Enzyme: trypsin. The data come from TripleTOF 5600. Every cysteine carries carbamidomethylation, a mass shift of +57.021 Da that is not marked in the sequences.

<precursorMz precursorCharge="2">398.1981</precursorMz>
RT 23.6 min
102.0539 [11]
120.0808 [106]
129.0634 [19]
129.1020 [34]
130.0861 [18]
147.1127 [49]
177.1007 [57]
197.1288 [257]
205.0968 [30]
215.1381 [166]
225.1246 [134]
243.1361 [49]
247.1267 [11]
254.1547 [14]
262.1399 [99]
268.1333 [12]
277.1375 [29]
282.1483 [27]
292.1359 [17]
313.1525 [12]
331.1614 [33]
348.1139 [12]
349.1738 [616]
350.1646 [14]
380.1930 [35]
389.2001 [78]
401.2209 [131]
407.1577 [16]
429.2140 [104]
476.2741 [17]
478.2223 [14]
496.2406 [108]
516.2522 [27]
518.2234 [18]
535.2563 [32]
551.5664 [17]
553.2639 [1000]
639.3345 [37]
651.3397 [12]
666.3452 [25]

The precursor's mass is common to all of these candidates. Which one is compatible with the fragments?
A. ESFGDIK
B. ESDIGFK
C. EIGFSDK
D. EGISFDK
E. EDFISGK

Answer C: EIGFSDK. The number of matched b and y ions is 2 for A, 2 for B, 8 for C, 4 for D and 2 for E.

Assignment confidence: 99%
Peak labels: a_1+ (102.0539) | immonium F (120.0808) | y_1-H2O+ (129.1020) | y_1-NH3+ (130.0861) | y_1+ (147.1127) | internal GF-CO (177.1007) | internal GF (205.0968) | a_2+ (215.1381) | b_2-H2O+ (225.1246) | b_2+ (243.1361) | y_2+ (262.1399) | y_5-H2O++ (268.1333) | y_5++ (277.1375) | b_3-H2O+ (282.1483) | y_3-H2O+ (331.1614) | y_3+ (349.1738) | precursor-H2O++ (389.2001) | internal GFSD (407.1577) | b_4-H2O+ (429.2140) | y_4-H2O+ (478.2223) | y_4+ (496.2406) | b_5-H2O+ (516.2522) | y_5-H2O+ (535.2563) | y_5+ (553.2639) | y_6+ (666.3452)